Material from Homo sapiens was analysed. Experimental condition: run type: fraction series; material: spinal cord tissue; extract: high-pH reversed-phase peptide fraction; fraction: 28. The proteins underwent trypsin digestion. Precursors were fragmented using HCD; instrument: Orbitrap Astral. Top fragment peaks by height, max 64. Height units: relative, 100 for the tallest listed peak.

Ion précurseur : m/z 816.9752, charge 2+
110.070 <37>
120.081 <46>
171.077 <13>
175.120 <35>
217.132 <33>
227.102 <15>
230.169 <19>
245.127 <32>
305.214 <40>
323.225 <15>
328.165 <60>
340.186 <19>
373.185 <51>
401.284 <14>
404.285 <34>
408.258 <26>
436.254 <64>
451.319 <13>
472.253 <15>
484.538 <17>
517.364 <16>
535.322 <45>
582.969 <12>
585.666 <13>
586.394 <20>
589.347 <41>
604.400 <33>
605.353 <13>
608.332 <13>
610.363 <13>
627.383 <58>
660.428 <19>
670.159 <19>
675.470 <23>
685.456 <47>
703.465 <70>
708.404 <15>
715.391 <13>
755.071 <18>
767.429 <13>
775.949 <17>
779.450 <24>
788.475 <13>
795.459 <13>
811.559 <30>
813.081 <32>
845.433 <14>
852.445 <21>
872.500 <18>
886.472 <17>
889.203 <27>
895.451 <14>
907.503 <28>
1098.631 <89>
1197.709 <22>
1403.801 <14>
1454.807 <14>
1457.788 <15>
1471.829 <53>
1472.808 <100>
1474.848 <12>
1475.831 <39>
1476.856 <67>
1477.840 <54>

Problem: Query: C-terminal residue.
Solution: Arginine (R)

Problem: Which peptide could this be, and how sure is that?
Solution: [+304.2071]-MVPFQVPEILR - high, 99%

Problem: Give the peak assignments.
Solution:
  120.081 imm F
  175.120 y1
  305.214 whole tag
  340.186 internal PEI
  373.185 internal PFQ
  401.284 y3
  408.258 a1
  436.254 b1
  472.253 internal VPFQ
  535.322 b2
  610.363 y5-17
  627.383 y5
  779.450 b4
  907.503 b5
  1098.631 y9
  1197.709 y10

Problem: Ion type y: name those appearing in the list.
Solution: y1, y3, y5, y9 and y10.

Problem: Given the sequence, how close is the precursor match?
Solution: Error -2.2 ppm vs. calculated m/z 816.9770.